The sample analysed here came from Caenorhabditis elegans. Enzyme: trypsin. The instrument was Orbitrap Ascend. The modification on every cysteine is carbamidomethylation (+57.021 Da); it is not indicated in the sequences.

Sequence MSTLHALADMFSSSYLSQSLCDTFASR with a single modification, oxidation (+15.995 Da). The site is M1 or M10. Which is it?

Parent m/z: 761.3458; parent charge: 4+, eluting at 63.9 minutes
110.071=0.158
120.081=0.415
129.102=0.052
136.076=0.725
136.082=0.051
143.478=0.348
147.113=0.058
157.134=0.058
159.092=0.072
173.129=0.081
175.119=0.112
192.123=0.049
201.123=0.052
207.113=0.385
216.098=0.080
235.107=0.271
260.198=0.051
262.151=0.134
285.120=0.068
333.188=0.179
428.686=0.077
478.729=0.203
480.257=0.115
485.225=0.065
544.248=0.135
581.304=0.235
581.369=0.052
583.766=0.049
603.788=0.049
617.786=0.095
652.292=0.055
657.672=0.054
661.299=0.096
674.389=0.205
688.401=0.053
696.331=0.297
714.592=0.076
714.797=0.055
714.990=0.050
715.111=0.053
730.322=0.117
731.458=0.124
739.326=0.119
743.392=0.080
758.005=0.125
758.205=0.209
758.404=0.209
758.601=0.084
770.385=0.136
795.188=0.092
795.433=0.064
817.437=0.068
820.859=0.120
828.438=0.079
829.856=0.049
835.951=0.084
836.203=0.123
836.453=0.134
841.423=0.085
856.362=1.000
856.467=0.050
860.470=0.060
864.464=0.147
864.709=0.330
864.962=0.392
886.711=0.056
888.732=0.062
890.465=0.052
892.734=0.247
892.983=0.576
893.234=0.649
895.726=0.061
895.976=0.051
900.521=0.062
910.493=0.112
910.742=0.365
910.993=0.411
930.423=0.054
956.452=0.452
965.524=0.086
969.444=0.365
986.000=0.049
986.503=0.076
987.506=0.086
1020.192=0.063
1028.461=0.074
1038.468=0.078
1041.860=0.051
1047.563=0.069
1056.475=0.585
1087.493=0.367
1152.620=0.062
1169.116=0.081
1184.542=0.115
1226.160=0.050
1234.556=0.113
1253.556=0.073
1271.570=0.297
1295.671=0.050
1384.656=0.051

Site = M1; peptide = M[+15.9949]STLHALADMFSSSYLSQSLCDTFASR. The observation of b9++ at 478.729, b7 at 770.385 and b9 at 956.452 is consistent with M1 and inconsistent with M10.

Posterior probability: 99%
Interpreted peaks: 856.362 y7, 136.076 imm. Y, 1056.475 y9, 956.452 b9, 120.081 imm. F, 207.113 FS-CO internal, 1087.493 b10, 969.444 y8, 696.331 y6, 1271.570 y11, 235.107 FS internal, 581.304 y5, 478.729 b9++, 333.188 y3, 110.071 imm. H, 770.385 b7, 544.248 b10++, 262.151 y2, 820.859 b15-H2O++, 739.326 b14-H2O++, 1184.542 y10, 480.257 y4, 1234.556 b11, 175.119 y1, 661.299 b12++, 617.786 b11++, 841.423 b8, 173.129 LS-CO internal, 216.098 SQ internal, 1038.468 y9-H2O, 428.686 y7++, 1028.461 b19-H2O++, 1253.556 y11-H2O, 485.225 y8++, 652.292 b12-H2O++, 201.123 LS internal, 1384.656 y12, 829.856 b15++, 583.766 y10-H2O++